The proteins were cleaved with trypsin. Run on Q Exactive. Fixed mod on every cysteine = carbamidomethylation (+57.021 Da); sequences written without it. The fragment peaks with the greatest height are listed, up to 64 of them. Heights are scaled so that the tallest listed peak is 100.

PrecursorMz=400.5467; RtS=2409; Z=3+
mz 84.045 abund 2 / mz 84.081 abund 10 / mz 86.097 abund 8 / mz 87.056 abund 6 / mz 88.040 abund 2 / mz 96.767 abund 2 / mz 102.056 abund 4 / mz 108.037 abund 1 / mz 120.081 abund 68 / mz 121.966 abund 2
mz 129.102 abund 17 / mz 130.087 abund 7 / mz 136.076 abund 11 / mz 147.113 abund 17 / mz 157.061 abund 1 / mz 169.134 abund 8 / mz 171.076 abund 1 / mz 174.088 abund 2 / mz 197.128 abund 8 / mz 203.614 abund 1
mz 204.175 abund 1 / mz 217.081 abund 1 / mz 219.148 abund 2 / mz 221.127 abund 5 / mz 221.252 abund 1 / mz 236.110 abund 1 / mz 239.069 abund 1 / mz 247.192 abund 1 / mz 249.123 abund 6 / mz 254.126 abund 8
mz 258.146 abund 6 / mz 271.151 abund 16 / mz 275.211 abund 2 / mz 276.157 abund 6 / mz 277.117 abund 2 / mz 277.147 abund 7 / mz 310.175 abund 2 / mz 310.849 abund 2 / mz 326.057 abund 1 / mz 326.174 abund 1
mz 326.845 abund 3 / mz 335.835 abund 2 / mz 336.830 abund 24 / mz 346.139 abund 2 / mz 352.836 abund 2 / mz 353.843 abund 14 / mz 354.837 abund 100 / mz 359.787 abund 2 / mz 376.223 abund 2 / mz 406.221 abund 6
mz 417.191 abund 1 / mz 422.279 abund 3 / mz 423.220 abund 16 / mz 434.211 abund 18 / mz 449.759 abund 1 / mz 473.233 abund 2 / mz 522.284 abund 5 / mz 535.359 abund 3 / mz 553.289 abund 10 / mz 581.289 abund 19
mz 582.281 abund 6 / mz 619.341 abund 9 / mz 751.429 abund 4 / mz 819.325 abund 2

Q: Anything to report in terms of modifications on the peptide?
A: None to report.

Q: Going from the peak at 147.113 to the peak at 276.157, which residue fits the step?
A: Gap of 129.044 observed, consistent with residue mass 129.043 for glutamate (E).

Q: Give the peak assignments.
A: imm(F) (120.081), b4 (581.289), b3 (434.211), y1-H2O (129.102), y1 (147.113), b2 (271.151), y3 (423.220), imm(Y) (136.076), a4 (553.289), imm(K-NH3) (84.081), y5 (619.341), int PV-CO (169.134), int PV (197.128), b2-NH3 (254.126), y1-NH3 (130.087), a3 (406.221), int FE-CO (249.123), y2 (276.157), a1 (87.056), y2-H2O (258.146), y4 (522.284), imm(E) (102.056), int FE (277.117), y5^2+ (310.175), imm(E-H2O) (84.045), b3-NH3 (417.191)

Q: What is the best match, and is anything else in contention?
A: NRYFPVFEK (almost certain)

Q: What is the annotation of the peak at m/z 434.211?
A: The signal at m/z 434.211 is annotated b3: the first 3 residues (NRY), charge 1+.